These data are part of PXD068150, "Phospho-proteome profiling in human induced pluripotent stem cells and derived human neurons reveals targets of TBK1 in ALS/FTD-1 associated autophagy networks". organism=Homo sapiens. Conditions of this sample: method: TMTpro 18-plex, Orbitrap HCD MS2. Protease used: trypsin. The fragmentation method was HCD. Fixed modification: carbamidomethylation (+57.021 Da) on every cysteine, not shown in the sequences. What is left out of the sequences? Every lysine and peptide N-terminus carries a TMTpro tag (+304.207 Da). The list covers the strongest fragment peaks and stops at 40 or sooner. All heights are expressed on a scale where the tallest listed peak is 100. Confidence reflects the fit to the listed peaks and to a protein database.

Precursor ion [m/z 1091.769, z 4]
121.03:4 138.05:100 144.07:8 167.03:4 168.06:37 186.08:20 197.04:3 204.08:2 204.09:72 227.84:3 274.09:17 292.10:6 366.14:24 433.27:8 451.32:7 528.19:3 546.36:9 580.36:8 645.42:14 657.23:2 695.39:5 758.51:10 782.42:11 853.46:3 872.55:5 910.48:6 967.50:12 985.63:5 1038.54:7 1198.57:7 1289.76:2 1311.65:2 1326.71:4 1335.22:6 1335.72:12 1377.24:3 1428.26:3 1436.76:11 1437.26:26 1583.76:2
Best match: QLVLNLTGNTLCAGGASDEK plus an N-glycan near 1695 Da; its composition is open (0.90)
Annotated peaks: 138.05 (oxonium HexNAc fragment) | 204.09 (oxonium HexNAc) | 168.06 (oxonium HexNAc-2H2O) | 1437.26 (Y1(2+) M+1) | 366.14 (oxonium HexHexNAc) | 186.08 (oxonium HexNAc-H2O) | 274.09 (oxonium NeuAc-H2O) | 645.42 (b3) | 1335.72 (Y0(2+) M+1) | 967.50 (y7) | 782.42 (y4) | 1436.76 (Y1(2+)) | 758.51 (b4) | 546.36 (b2) | 144.07 (oxonium HexNAc fragment) | 580.36 (y2) | 433.27 (b1) | 1198.57 (y9) | 451.32 (y1) | 1038.54 (y8) | 910.48 (y6) | 1335.22 (Y0(2+)) | 292.10 (oxonium NeuAc) | 695.39 (y3) | 872.55 (b5) | 985.63 (b6) | 853.46 (y5) | 528.19 (oxonium Hex2HexNAc) | 1311.65 (y10) | 1583.76 (y13) | 657.23 (oxonium HexHexNAcNeuAc)